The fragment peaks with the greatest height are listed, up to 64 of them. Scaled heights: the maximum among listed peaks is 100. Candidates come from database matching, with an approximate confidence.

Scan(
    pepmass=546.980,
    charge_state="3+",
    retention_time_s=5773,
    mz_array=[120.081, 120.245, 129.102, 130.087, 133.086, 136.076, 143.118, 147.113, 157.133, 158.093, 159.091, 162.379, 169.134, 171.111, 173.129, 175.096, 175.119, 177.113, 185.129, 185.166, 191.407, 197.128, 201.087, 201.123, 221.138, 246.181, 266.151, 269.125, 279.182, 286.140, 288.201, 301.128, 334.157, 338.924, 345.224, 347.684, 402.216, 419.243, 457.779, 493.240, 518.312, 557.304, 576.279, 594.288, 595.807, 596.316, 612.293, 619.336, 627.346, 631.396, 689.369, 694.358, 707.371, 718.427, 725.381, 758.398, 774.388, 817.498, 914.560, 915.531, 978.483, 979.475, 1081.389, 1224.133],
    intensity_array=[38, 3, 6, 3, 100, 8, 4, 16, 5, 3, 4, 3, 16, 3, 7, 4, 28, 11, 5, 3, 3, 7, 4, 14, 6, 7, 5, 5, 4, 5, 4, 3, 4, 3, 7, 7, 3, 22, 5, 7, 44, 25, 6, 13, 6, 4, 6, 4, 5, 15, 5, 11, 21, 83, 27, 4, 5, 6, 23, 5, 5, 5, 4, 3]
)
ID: EPVNATLPVSLVMLR - very strong
Chemical formula: C73H127N19O21S
Residues the ladder does not order: E1-T6
Fragment annotation:
mz,ion
718.427,y6
518.312,y4
175.119,y1
725.381,b7
914.560,y8
419.243,y3
707.371,b7-H2O
169.134,PV-CO internal
631.396,y5
201.123,SL internal
594.288,b6-H2O
197.128,PV internal
173.129,SL-CO internal
493.240,b5-H2O
817.498,y7
612.293,b6
457.779,y8++
288.201,y2
158.093,y1-NH3
402.216,y3-NH3

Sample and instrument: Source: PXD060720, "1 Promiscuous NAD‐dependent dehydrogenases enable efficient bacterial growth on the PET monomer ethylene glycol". Source organism: Paracoccus denitrificans SD1. Recorded for this sample: material: cells. The protease here was trypsin. Spectra were recorded on Orbitrap Exploris 480 using HCD fragmentation.